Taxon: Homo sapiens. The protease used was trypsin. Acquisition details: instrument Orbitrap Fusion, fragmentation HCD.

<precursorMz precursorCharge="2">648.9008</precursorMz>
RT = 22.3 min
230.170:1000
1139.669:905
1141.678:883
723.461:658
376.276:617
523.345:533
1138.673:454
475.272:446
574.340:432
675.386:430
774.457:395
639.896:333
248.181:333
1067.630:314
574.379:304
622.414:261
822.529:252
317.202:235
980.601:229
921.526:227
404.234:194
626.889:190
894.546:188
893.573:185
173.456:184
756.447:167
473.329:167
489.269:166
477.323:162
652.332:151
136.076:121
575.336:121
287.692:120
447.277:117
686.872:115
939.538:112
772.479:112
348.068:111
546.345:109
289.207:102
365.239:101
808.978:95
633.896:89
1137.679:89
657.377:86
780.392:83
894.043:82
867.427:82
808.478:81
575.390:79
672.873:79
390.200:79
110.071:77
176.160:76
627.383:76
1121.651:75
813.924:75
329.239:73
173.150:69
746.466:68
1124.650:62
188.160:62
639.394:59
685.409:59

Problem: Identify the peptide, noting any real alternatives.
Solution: [TMT6plex]-SSAVTVFK[TMT6plex]
How sure: 99%

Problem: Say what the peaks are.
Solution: tag ion at 230.170 | a1 at 289.207 | b1 at 317.202 | y1 at 376.276 | b2 at 404.234 | a3 at 447.277 | b3 at 475.272 | y2 at 523.345 | a4 at 546.345 | b4 at 574.340 | y3 at 622.414 | parent-H2O(2+) at 639.896 | b5-H2O at 657.377 | b5 at 675.386 | y4 at 723.461 | a6 at 746.466 | b6-H2O at 756.447 | b6 at 774.457 | y5 at 822.529 | y6 at 893.573 | b7 at 921.526 | y7 at 980.601

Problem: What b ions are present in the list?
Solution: b1, b2, b3, b4, b5, b6 and b7.

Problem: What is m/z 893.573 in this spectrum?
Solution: The peak at m/z 893.573 belongs to y6, i.e. the last 6 residues (AVTVFK), charge 1+.

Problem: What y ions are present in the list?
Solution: y1, y2, y3, y4, y5, y6 and y7.

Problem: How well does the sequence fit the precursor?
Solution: Against the calculated m/z of 648.9000, the error is +1.2 ppm.